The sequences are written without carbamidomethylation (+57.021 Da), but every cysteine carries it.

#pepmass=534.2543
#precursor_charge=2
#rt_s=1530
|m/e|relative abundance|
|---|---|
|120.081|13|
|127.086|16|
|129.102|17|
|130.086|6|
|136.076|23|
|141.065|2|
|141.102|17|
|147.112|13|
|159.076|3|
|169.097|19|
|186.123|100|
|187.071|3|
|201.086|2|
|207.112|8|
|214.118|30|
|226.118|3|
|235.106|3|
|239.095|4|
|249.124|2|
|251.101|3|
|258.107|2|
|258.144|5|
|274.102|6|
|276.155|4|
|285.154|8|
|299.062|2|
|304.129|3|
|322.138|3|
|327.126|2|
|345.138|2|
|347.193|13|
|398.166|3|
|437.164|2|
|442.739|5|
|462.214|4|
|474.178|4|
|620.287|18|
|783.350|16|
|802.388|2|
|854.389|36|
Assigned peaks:
147.112 → y1+ +K
276.155 → y2+ +E
347.193 → y3+ +A
462.214 → y4+ +D
620.287 → y6+ +SA
783.350 → y7+ +Y
854.389 → y8+ +A
214.118 → b2+ +NV
285.154 → b3+ +A
129.102 → y1-H2O+
130.086 → y1-NH3+
258.144 → y2-H2O+
186.123 → a2+
141.065 → internal-SA-H2O
159.076 → internal-SA
187.071 → internal-AD
201.086 → internal-AE
207.112 → internal-AY-CO
235.106 → internal-AY
251.101 → internal-YS
258.107 → internal-ADA
274.102 → internal-SAD
304.129 → internal-AYS-H2O
322.138 → internal-AYS
345.138 → internal-SADA
437.164 → internal-YSAD
136.076 → imm(Y)
Candidate sequences:
* NVAYSADAEK (confident)
Modified residues: none
Theoretical neutral mass: 1066.4931 Da
Bonds covered: 7 of 9
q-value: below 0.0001
Observed mass: 1066.494 Da

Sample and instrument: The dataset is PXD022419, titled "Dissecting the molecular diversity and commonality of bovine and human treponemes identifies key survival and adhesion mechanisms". Sample conditions: material: cell pellet. The protease used was trypsin. MS/MS acquired on Q Exactive.